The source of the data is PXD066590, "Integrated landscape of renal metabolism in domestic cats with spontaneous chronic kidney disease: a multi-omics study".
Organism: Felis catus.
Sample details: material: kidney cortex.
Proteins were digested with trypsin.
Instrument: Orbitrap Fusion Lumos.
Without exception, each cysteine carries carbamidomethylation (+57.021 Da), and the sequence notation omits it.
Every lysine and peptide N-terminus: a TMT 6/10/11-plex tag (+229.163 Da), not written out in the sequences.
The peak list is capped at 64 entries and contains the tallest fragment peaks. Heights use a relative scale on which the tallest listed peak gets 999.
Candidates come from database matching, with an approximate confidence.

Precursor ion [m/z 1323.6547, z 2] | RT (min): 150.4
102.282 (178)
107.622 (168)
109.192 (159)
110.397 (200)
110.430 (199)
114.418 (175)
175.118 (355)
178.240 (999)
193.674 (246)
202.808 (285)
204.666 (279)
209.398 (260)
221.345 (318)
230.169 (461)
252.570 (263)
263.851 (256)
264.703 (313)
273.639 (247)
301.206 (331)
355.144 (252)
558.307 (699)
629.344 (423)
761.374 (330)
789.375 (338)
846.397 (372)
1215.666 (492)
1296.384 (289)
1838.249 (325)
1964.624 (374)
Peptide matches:
1. AQEACGPLEMDSALSVVQNLER - 0.90
PTMs: only the fixed ones; Share of listed intensity explained: 40%; Bond coverage: 7 of 21; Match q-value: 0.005; From protein: Talin 1 (TLN1, A0ABI7X3Y4); Protein positions: 1058-1079; Precursor neutral mass: 2645.295 Da; Order not shown by the fragments: Q2-E3, P7-D11, S12-E21
Peak assignments: 175.12: y1, 1215.67: y11, 301.21: b1, 558.31: b3, 629.34: b4, 789.38: b5, 846.40: b6, 761.37: a5, 230.17: cleaved tag